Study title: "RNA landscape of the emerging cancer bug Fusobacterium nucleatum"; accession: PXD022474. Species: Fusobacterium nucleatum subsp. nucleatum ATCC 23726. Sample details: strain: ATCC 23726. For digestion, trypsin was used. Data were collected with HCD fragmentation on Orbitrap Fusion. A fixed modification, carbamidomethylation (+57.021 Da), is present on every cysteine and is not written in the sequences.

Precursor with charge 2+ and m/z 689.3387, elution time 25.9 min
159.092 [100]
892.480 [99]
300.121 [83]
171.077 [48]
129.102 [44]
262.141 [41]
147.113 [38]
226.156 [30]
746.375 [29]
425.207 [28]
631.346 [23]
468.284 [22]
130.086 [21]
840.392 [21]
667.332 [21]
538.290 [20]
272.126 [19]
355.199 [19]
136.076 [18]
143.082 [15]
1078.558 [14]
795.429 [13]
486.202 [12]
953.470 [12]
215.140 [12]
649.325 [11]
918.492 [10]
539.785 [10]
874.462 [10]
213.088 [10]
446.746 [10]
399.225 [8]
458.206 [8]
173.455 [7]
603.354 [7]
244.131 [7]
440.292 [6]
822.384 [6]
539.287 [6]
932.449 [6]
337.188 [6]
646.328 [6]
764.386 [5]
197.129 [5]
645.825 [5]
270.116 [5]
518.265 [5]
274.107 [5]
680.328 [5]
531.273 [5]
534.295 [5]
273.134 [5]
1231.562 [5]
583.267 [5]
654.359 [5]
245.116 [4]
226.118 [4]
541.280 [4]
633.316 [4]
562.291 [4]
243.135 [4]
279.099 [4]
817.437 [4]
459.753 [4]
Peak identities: [(159.092, "Imm-W"), (892.480, "y7"), (300.121, "b3"), (171.077, "b2"), (129.102, "y1-H2O"), (262.141, "y2"), (147.113, "y1"), (226.156, "int. PK"), (746.375, "int. PKEIYD"), (425.207, "y3"), (631.346, "int. PKEIY"), (468.284, "int. PKEI"), (130.086, "y1-NH3"), (840.392, "b7"), (667.332, "y5"), (538.290, "y4"), (272.126, "a3"), (355.199, "int. PKE"), (136.076, "Imm-Y"), (143.082, "a2"), (1078.558, "y8"), (795.429, "y6"), (486.202, "b4"), (953.470, "b8"), (215.140, "int. EI-CO"), (649.325, "y5-H2O"), (539.785, "y8(2+)"), (874.462, "y7-H2O"), (446.746, "y7(2+)"), (458.206, "a4"), (244.131, "y2-H2O"), (822.384, "b7-H2O"), (337.188, "int. PKE-H2O"), (680.328, "p-H2O(2+)"), (531.273, "y8-NH3(2+)"), (534.295, "int. KEIY"), (1231.562, "b10"), (245.116, "y2-NH3"), (541.280, "int. EWPK"), (243.135, "int. EI"), (279.099, "int. YD")]
Peptide candidates:
1. [Delta:H(2)C(2)]-SGEWPKEIYDK (confidence 80%)
2. none of these (confidence 20%)